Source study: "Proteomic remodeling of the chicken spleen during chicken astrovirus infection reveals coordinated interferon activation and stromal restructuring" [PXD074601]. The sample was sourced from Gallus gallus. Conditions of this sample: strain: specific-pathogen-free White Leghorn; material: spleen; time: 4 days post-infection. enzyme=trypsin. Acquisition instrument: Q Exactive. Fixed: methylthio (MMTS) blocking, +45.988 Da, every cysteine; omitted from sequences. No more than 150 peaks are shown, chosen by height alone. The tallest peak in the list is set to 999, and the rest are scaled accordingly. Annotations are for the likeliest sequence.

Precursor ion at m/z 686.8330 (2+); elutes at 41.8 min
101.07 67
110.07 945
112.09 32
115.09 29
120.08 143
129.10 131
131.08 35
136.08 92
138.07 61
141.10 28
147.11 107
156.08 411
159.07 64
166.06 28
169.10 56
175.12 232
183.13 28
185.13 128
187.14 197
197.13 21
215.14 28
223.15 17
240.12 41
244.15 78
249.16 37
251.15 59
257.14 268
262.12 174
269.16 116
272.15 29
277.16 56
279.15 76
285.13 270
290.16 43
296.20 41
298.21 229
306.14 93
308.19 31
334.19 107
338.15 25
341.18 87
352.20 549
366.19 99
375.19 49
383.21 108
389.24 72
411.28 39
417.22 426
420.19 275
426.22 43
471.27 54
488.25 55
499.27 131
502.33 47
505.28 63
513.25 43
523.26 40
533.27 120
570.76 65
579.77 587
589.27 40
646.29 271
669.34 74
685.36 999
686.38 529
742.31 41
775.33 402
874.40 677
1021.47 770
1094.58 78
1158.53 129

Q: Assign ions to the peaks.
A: 175.12 y1; 417.22 y4; 589.27 y6; 646.29 y7; 775.33 y8; 874.40 y9; 1021.47 y10; 1158.53 y11; 579.77 y11^2; 215.14 b2; 352.20 b3; 499.27 b4; 570.76 y11-18^2; 197.13 b2-18; 334.19 b3-18; 187.14 a2; 471.27 a4; 223.15 internal IH-28; 251.15 internal IH; 257.14 internal HF-28; 285.13 internal HF; 513.25 internal HFVE; 110.07 imm H; 112.09 imm R-17; 120.08 imm F

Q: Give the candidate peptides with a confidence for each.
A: TIHFVEGGDAGNR
P(correct): 0.99
Lower-ranked matches: n/a

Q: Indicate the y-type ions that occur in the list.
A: y1, y4, y6, y7, y8, y9, y10 and y11.

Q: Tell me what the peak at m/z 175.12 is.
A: m/z 175.12 is identified as y1, representing the last residue (R), charge 1+.

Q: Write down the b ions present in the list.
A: b2, b3 and b4.

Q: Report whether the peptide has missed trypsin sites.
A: None present.